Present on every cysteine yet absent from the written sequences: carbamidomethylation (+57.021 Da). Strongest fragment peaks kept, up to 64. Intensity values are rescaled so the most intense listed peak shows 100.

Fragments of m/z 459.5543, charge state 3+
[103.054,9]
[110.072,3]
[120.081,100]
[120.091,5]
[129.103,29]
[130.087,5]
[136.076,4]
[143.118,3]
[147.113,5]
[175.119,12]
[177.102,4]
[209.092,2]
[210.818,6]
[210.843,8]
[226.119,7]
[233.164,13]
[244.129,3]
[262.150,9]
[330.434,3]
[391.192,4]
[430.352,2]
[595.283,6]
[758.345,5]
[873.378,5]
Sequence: FIDKDYGFESR (0.99)
Modifications: none
Chemical formula: C63H89N15O20
Calculated monoisotopic mass: 1375.6408 Da
Mass error: +0.2 ppm
Explained intensity: 64%
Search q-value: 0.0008
Protein match: Acyl-CoA dehydrogenase (H16_A1068, Q0KCR2)
Location: 19-29
Taxon: Cupriavidus necator
Interpreted peaks:
y_1 175.12
y_2 262.15
y_3 391.19
y_5 595.28
y_6 758.35
y_7 873.38
b_4-17(2+) 244.13
a_2 233.16
Imm-F 120.08
Imm-Y 136.08

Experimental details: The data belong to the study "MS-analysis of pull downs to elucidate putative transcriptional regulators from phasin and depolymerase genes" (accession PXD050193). Sample organism: Cupriavidus necator H16. The sample: strain: Re2058/pCB113 (derived from H16); material: promoter pull-down eluate from crude protein extract; medium: mineral salts medium with canola oil and urea; treatment: promoter DNA pull-down. Digestion protease: trypsin. Spectra were acquired on Q Exactive HF. Processing: isotope clusters collapsed and converted to charge 1; other peaks left as measured.